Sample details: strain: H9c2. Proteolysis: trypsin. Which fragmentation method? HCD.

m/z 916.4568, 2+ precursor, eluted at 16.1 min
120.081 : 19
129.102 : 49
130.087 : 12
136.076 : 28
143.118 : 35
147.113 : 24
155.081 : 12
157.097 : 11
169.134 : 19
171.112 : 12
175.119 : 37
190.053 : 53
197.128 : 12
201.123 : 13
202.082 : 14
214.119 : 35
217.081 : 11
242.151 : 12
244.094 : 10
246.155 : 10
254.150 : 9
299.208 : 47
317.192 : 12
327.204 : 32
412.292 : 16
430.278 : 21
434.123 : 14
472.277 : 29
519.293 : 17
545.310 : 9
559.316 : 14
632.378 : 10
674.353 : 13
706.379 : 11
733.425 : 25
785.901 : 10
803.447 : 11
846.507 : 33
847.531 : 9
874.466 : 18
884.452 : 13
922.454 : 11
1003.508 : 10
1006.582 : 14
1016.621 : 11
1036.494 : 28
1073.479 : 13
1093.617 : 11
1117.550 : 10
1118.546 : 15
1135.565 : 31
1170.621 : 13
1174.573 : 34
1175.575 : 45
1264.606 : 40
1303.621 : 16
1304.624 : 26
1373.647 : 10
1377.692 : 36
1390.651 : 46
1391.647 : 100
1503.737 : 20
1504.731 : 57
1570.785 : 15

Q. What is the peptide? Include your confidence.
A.
1. NSGPVLEVNTDFSPEVK (prob. 99%)

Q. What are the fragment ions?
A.
120.08  Imm-F
129.10  y1-H2O+
130.09  y1-NH3+
147.11  y1+
202.08  b2+
254.15  int. GPV
472.28  y4+
706.38  y6+
922.45  y8+
1036.49  y9+
1117.55  y10-H2O+
1118.55  y10-NH3+
1135.57  y10+
1264.61  y11+
1377.69  y12+

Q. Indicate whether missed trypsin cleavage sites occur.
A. No site was missed.

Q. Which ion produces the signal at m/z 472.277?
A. Identity of m/z 472.277: y4+ - the last 4 residues (PEVK), charge 1+.

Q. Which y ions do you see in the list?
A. y1, y4, y6, y8, y9, y10, y11 and y12.